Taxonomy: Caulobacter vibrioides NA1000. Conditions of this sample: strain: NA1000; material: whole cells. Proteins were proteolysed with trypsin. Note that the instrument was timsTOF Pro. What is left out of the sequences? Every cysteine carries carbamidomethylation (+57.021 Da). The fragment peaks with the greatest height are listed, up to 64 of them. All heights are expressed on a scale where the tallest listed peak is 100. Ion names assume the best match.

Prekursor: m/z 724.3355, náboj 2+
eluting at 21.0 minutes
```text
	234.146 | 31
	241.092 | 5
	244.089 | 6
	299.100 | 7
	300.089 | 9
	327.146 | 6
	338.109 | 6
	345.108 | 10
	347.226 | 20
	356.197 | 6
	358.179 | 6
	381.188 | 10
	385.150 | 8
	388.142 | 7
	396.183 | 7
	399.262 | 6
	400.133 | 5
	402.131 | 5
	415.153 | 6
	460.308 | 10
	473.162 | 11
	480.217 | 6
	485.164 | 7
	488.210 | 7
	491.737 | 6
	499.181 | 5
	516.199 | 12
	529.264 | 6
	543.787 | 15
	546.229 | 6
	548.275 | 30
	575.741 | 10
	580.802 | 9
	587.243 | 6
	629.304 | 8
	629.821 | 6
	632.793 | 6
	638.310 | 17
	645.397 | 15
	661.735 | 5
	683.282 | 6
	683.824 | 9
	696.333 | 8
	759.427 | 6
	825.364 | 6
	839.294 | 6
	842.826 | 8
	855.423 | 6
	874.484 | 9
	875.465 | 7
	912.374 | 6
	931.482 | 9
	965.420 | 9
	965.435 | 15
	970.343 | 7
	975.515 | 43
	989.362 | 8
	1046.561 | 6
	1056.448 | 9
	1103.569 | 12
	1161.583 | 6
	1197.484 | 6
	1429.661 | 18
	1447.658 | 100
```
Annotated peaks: y2 at 234.146 | y3 at 347.226 | y4 at 460.308 | y6 at 645.397 | y7 at 759.427 | y8 at 874.484 | y9 at 975.515 | y10 at 1046.561 | y11 at 1103.569 | y12^2+ at 580.802 | y13^2+ at 638.310 | b4 at 345.108 | b5 at 402.131 | b6 at 473.162 | y11-NH3^2+ at 543.787 | y13-H2O^2+ at 629.304 | b11-H2O at 970.343 | b13-NH3 at 1197.484
Proposed peptide: GDN(deam)GGATDNNAIISK (confidence 90%)
Modified residues: deamidation on N3
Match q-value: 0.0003
Protein match: Peptidyl-dipeptidase DCP (CCNA_03816, A0A0H3CG38)
Neutral mass: 1446.656 Da
Residues whose order the peaks leave open: G1-D2, N10-A11, S14-K15